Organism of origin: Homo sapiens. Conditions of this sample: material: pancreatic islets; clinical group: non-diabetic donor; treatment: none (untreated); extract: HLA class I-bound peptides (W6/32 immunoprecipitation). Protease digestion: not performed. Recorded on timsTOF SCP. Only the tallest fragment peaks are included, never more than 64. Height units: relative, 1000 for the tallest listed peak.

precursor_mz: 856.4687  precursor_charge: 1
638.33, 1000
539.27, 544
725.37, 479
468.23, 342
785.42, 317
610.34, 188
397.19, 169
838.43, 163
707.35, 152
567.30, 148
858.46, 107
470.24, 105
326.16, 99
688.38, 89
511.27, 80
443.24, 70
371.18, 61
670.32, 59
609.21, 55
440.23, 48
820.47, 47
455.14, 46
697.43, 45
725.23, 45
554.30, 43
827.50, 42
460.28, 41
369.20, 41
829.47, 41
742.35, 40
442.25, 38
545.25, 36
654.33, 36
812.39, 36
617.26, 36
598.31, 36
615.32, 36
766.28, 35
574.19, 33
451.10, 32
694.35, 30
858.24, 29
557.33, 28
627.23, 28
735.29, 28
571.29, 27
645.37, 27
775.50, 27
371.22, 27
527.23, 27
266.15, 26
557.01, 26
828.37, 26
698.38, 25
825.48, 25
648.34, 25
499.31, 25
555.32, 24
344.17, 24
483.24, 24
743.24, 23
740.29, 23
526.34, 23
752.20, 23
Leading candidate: APPMAAVSL - confident
PTMs: none | Precursor mass error: +10.5 ppm | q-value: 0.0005 | Species: Homo sapiens
Assigned peaks: y5 at 460.28, y7 +PM at 688.38, y8 +P at 785.42, b3 +APP at 266.15, b4 +M at 397.19, b5 +A at 468.23, b6 +A at 539.27, b7 +V at 638.33, b8 +S at 725.37, y4-18 at 371.22, b8-18 at 707.35, a4 at 369.20, a5 at 440.23, a6 at 511.27, a7 at 610.34, int(PPM) at 326.16, int(PMAA) at 371.18, int(PMAAV) at 470.24, int(PPMAAV) at 567.30